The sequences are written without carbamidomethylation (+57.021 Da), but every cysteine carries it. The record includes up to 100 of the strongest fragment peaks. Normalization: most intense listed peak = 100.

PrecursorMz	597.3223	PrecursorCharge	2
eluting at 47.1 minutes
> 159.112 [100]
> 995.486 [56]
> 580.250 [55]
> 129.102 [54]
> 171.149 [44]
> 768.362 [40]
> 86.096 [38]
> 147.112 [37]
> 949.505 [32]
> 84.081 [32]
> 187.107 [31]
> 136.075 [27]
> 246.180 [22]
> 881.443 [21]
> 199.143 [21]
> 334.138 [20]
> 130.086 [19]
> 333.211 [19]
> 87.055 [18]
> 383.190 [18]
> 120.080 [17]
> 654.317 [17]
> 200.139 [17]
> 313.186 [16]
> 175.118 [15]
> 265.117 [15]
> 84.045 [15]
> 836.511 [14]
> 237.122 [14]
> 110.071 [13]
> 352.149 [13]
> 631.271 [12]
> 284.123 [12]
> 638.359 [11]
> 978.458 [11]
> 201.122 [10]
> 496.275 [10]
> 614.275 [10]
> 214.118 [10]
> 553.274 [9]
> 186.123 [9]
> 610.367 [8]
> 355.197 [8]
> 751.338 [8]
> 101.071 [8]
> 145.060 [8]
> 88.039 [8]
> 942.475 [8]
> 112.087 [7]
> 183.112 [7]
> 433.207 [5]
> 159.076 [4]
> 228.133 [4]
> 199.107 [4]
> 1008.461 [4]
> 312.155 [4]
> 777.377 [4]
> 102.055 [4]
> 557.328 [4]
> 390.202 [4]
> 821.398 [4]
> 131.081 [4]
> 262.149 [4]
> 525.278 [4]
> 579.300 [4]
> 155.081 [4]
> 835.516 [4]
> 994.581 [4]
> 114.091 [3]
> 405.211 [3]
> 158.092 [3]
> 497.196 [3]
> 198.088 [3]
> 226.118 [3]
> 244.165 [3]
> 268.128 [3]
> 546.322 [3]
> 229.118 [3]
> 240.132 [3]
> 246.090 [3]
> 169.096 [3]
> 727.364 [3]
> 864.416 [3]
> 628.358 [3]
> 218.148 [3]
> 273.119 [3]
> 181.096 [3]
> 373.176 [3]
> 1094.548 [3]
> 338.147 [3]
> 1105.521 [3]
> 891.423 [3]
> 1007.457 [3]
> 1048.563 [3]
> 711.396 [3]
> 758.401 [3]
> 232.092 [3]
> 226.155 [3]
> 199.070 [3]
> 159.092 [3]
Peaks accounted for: 995.486 = y8 | 171.149 = a2 | 768.362 = y6 | 86.096 = immonium L/I | 136.075 = immonium Y | 881.443 = y7 | 199.143 = b2 | 87.055 = immonium N | 654.317 = y5 | 313.186 = b3 | 175.118 = y1 | 84.045 = immonium Q-NH3 | 978.458 = y8-NH3 | 553.274 = y4 | 751.338 = y6-NH3 | 101.071 = immonium Q | 112.087 = immonium R-NH3 | 390.202 = y3 | 262.149 = y2 | 158.092 = y1-NH3 | 864.416 = y7-NH3 | 373.176 = y3-NH3 | 1094.548 = y9
Candidate: VVNLNTYQSR [strong, 90%]
Modified residues: none
Formula: C51H84N16O17
Explained intensity: 32%
Bonds covered: 9 of 9
Stretches of unproven order: none

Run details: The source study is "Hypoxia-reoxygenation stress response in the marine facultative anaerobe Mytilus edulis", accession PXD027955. Taxonomy: Mytilus edulis. Sample details: material: digestive gland mitochondria; extract: phosphoprotein enrichment; treatment: normoxic control. The protease here was trypsin. Mass spectrometer: Q Exactive.